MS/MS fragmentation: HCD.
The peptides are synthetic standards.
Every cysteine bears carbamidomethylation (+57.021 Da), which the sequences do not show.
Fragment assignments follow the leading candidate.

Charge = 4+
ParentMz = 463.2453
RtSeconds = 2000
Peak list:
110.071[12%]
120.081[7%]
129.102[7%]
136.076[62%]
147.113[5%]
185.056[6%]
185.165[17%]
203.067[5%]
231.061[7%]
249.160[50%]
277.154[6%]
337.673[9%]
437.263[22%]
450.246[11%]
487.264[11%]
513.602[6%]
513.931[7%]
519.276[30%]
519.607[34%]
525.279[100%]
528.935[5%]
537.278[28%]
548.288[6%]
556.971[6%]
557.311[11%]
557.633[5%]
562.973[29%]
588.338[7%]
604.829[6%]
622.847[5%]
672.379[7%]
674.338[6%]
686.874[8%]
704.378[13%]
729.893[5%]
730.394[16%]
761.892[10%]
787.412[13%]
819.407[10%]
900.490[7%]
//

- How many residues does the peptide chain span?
  Number of residues: 16.

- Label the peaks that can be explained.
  {"450.25": "y4+", "537.28": "y5+ +S", "674.34": "y6+ +H", "337.67": "y6++", "622.85": "y11++", "686.87": "y12++ +Q", "730.39": "y13++ +S", "487.26": "y13+++", "787.41": "y14++ +N", "525.28": "y14+++", "562.97": "y15+++ +I", "277.15": "b2+ +YI", "249.16": "a2+", "110.07": "imm. H", "120.08": "imm. F", "136.08": "imm. Y"}

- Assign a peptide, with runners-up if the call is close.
  YINSQLRSITHSFAGR [very high]

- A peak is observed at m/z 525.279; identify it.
  The peak at m/z 525.279 is y14+++: the last 14 residues (NSQLRSITHSFAGR), charge 3+.

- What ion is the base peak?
  The signal at m/z 525.279 corresponds to y14+++, namely the last 14 residues (NSQLRSITHSFAGR), charge 3+.

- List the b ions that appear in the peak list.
  b2.

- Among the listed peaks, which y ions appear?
  y4, y5, y6, y11, y12, y13, y14 and y15.